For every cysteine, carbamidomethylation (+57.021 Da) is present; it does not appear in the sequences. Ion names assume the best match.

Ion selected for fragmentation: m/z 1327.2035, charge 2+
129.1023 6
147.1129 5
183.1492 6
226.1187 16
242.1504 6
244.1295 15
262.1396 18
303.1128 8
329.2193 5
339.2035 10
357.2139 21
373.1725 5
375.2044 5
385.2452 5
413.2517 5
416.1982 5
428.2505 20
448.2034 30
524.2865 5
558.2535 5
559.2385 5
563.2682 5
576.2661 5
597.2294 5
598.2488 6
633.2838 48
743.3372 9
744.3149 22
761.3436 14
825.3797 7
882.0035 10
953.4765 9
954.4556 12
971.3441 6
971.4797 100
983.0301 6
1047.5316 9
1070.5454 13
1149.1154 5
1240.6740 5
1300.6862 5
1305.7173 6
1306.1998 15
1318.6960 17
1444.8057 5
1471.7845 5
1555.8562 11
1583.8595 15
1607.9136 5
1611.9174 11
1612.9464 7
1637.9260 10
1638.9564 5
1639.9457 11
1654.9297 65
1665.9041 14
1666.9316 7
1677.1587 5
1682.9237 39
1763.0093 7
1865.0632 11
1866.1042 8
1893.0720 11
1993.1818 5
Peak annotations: {"y1-H2O": 129.1023, "y1": 147.1129, "b2-H2O": 226.1187, "int(LQ)": 242.1504, "b2": 244.1295, "y2": 262.1396, "a3": 329.2193, "b3-H2O": 339.2035, "b3": 357.2139, "y3-H2O": 373.1725, "b4": 428.2505, "y4": 448.2034, "int(PLQGQ)": 524.2865, "y5-H2O": 558.2535, "y5-NH3": 559.2385, "y5": 576.2661, "y6": 633.2838, "y7-H2O": 743.3372, "y7-NH3": 744.3149, "y7": 761.3436, "y17 2+": 882.0035, "y9-H2O": 953.4765, "y9-NH3": 954.4556, "y9": 971.4797, "y19 2+": 983.0301, "b9": 1047.5316, "y10": 1070.5454, "y22 2+": 1149.1154, "y12": 1240.6740, "b12": 1300.6862, "parent-NH3 2+": 1318.6960, "a15": 1555.8562, "b15": 1583.8595, "a16": 1654.9297, "b16-NH3": 1665.9041, "b16": 1682.9237, "y17": 1763.0093, "a18": 1865.0632, "b18": 1893.0720}
Peptide: [Carbamyl]-SLIAFNSDRPGVLGIVPLQGQGEDK
Certainty: 99%
Modified residues: carbamylation on the N-terminus
Monoisotopic mass: 2652.3871 Da
Matched intensity: 79%
Protein's organism: Homo sapiens
Order not fixed by the main ion series: S1-L2, F5-N6, S7-D8, P10-V12, G14-I15, P17-L18, G22-E23

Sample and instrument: Species: Homo sapiens. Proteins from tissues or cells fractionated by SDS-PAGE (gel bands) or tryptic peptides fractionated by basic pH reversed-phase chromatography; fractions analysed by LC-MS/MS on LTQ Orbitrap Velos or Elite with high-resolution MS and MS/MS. These are HCD spectra.